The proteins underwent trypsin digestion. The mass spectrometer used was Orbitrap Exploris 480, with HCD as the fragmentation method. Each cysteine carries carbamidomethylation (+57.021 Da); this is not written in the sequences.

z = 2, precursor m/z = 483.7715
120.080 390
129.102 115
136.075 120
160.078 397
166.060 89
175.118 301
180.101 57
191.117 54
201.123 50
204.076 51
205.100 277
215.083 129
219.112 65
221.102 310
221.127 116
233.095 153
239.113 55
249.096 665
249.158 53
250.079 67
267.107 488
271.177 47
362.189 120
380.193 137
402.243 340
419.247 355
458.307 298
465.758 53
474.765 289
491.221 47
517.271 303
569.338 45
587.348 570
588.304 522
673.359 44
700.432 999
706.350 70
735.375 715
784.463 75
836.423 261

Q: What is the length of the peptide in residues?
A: A total of 8 residues.

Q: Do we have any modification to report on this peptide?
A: No, none to report.

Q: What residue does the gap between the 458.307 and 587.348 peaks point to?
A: Delta = 129.041; match: glutamate (E) (residue mass 129.043).

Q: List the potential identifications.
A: EHLEGLLR, 99%

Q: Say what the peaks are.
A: 175.118 -> y_1, 239.113 -> a_2, 249.096 -> b_2-18, 267.107 -> b_2, 271.177 -> y_2-17, 380.193 -> b_3, 419.247 -> y_7(2+), 458.307 -> y_4, 474.765 -> parent-18(2+), 491.221 -> b_4-18, 569.338 -> y_5-18, 587.348 -> y_5, 700.432 -> y_6

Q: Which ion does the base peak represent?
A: Peak at m/z 700.432, assigned y_6: the last 6 residues (LEGLLR), charge 1+.

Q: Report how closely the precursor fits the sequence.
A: The m/z should be 483.7720 in theory, so the error is -1.0 ppm.

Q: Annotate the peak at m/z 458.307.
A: m/z 458.307 is identified as y_4, representing the last 4 residues (GLLR), charge 1+.

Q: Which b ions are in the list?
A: b2 and b3.